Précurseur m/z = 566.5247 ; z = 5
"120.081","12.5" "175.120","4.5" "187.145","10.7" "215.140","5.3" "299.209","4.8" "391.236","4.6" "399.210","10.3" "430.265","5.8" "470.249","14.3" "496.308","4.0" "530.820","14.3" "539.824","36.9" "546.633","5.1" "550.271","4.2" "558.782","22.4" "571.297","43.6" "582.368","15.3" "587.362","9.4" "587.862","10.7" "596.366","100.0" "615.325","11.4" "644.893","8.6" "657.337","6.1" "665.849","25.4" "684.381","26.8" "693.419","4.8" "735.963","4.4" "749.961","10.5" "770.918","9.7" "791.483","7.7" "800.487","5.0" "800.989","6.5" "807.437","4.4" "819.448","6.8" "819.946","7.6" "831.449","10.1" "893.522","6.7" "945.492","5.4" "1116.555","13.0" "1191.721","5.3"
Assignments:
175.120,y1 +R
399.210,y3 +SH
470.249,y4 +A
571.297,y5 +T
684.381,y6 +L
831.449,y7 +F
945.492,y8 +N
1116.555,y10 +GN
558.782,y10++
615.325,y11++ +L
665.849,y12++ +T
770.918,y14++ +PI
819.448,y15++ +P
546.633,y15+++
299.209,b3 +KGL
496.308,b9++
539.824,b10++ +S
1191.721,b11 +L
596.366,b11++
644.893,b12++ +P
430.265,b12+++
693.419,b13++ +P
749.961,b14++ +I
800.487,b15++ +T
550.271,y10-NH3++
657.337,y12-NH3++
530.820,b10-H2O++
587.362,b11-H2O++
791.483,b15-H2O++
187.145,int. IT-CO
215.140,int. IT
120.081,Imm-F
587.862,b11-H2O++ M+1
800.989,b15++ M+1
819.946,y15++ M+1
Likeliest peptide: KGLPPIRTQSLPPITLGNNFLTASHR, secure
Mods: none
Theoretical neutral mass: 2827.5821 Da
Matched intensity: 93%
Protein: Ankyrin repeat domain-containing protein 55 (ANKRD55, Q3KP44)
Protein positions: 427-452
Observed mass: 2827.587 Da
Order taken from the database: K1-L3, P4-Q9, G17-N18, S24-H25

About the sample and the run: Organism of origin: Homo sapiens. Digest: trypsin. Ions fragmented via HCD.